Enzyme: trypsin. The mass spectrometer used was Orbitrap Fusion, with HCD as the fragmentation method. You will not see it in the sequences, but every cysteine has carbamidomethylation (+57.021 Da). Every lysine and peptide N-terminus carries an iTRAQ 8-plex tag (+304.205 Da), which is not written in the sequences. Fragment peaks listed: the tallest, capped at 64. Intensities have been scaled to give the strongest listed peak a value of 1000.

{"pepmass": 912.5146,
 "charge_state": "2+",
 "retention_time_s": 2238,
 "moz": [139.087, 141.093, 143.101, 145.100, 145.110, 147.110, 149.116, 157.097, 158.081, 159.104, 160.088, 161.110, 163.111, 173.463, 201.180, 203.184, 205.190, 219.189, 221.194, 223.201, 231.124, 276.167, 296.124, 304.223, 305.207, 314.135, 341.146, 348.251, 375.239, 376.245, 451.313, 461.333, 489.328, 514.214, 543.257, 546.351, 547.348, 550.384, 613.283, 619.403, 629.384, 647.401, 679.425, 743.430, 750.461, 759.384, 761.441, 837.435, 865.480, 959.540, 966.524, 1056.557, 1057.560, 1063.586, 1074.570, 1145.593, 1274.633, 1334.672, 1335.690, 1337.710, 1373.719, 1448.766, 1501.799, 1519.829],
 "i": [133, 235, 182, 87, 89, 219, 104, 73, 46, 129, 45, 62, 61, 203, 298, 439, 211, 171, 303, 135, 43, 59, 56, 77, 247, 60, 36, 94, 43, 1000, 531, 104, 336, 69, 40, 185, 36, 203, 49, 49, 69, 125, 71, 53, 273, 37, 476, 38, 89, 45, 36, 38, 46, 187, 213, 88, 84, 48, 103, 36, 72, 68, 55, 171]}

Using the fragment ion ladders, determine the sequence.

Precursor m/z 912.5146 at 2+ works out to 1823.015 Da neutral mass.

y series from the C-terminal end, starting value H2O + H+ (19.018):
y1 451.313: +432.295 = K(+304.21)
y2 550.384: +99.071 = V
y3 679.425: +129.041 = E
y4 750.461: +71.036 = A
y5 865.480: +115.019 = tentatively D
y6 966.524: +101.044 = T
y7 1063.586: +97.062 = P
y 1335.690: +272.104 = an open gap
y 1448.766: +113.076 = L/I
Remainder from the last y ion to MH+: 375.26 = A with the terminal +304.21

From the N-terminus, the b series, with one proton (1.007) as its origin:
b1 376.245: +375.238 = A with the terminal +304.21
b2 489.328: +113.083 = L/I
b3 546.351: +57.023 = G
b4 647.401: +101.050 = T
b5 761.441: +114.040 = N
b7 959.540: +198.099 = a gap that fits P + T (order open)
b8 1074.570: +115.030 = tentatively D
b9 1145.593: +71.023 = A
b10 1274.633: +129.040 = E
b11 1373.719: +99.086 = V
Gap between the last b ion and the whole peptide (MH+, less water): 432.29 = K(+304.21)

These steps get as far as ALGTNPT[115.030]AEVK, leaving the gaps open. Leu and Ile weigh the same, so both are written L.

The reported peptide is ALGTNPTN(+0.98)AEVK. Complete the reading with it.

The gap of 115.030 is N(+0.98), calculated 115.027.
Total: 1823.025 Da calculated, 1823.015 Da from the precursor.

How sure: very strong, 99%
Ion assignments: b1 at 376.245, y1 at 451.313, b5 at 761.441, b2 at 489.328, y4 at 750.461, b8 at 1074.570, y2 at 550.384, y7 at 1063.586, b3 at 546.351, b4 at 647.401, a2 at 461.333, y10 at 1335.690, a1 at 348.251, y5 at 865.480, b9 at 1145.593, b10 at 1274.633, b11 at 1373.719, y3 at 679.425, internal PTN(+0.98)AE at 514.214, b4-H2O at 629.384, y11 at 1448.766, b5-H2O at 743.430, a4 at 619.403, b8-NH3 at 1057.560, b7 at 959.540, b8-H2O at 1056.557, y6 at 966.524